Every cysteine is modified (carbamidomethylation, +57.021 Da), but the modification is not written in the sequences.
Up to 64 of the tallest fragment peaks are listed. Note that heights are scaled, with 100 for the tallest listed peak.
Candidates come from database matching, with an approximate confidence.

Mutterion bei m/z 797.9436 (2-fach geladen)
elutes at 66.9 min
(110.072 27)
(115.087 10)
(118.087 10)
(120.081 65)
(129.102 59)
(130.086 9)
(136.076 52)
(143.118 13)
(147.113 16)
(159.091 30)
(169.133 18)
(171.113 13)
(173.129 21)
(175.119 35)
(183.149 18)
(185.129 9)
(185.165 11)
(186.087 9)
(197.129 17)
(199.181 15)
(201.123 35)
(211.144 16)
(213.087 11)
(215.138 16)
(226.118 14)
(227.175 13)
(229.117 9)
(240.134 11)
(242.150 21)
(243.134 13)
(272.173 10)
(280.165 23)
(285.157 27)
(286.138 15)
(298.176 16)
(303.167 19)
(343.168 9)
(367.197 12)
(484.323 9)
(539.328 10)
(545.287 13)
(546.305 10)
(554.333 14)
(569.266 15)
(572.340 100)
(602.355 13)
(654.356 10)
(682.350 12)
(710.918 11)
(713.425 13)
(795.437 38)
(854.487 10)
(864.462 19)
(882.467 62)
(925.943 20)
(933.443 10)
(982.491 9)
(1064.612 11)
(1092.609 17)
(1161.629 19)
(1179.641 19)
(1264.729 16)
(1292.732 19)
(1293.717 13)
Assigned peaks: 118.087 = y1, 303.167 = y3, 713.425 = y7, 343.168 = b3, 569.266 = b5, 682.350 = b6, 795.437 = b7, 882.467 = b8, 1092.609 = b10, 1179.641 = b11, 1292.732 = b12, 285.157 = y3-18, 286.138 = y3-17, 864.462 = b8-18, 1161.629 = b11-18, 654.356 = a6, 1064.612 = a10, 1264.729 = a12, 280.165 = internal LSP-18, 298.176 = internal LSP
Matches:
1. ARN(deam)PEILSPLSLQGV, probability 95%
Chemical formula: C70H119N19O23; Monoisotopic mass: 1593.8726 Da; Precursor mass error: +0.0 ppm; From protein: Xylose isomerase (Moth_2026, Q2RGW7); Protein positions: 366-380; Neutral mass: 1593.873 Da

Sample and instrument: Sample from Moorella thermoacetica ATCC 39073. The study asks how sporulation temperature affects the structure and protein composition of Moorella thermoacetica spores. Spores were produced at the optimal (55 °C) or low-limit (45 °C) temperature, and total spore protein extracts were compared by label-free shotgun proteomics on three biological replicates per temperature. Experimental condition: strain: ATCC 39073; material: spores; treatment: sporulation at 55 °C; medium: meat liver agar; extract: total spore protein extract. Protease used: trypsin. Fragmentation by HCD; spectra measured on Exactive Plus.